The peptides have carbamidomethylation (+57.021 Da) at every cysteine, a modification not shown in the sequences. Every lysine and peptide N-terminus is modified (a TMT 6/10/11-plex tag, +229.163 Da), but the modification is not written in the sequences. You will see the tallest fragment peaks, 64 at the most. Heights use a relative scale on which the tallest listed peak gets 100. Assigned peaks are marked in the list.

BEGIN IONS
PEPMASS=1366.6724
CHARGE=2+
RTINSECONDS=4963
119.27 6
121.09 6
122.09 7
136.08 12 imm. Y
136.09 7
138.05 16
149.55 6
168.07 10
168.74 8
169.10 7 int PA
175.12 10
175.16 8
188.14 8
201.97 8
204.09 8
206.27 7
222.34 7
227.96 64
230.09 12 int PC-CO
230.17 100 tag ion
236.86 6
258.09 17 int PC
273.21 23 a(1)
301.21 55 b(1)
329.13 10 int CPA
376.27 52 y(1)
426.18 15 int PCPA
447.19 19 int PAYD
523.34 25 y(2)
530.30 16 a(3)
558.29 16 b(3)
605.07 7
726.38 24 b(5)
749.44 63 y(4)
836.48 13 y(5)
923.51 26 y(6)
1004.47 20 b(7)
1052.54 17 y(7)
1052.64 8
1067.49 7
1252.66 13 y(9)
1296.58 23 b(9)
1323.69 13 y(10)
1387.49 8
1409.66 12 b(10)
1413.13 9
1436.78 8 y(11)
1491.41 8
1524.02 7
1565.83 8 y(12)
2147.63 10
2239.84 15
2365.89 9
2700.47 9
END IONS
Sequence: APCPAYDYELASLESSPEFK (prob. 0.90)
Modified residues: only the fixed ones; Calculated monoisotopic mass: 2731.3457 Da; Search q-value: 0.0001; Protein: acid phosphatase (Acph-1, Q8I0P9); Location: 189-208; Protein's organism: Drosophila melanogaster; Order not shown by the fragments: P2-C3, P4-A5, Y6-D7, S12-L13, P17-E18

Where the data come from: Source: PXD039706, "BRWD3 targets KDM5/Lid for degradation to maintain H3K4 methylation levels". Organism of origin: Drosophila melanogaster. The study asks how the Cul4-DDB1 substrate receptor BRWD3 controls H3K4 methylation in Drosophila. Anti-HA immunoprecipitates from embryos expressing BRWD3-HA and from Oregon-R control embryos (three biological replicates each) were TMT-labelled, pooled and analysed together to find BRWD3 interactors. Conditions of this sample: material: embryos; time: 18-24 h after egg laying; extract: anti-HA immunoprecipitation; mixed conditions: BRWD3-HA IP and Oregon-R control IP, 3 replicates each. The digestion used trypsin. The instrument in this experiment was Orbitrap Fusion; ions were fragmented by HCD.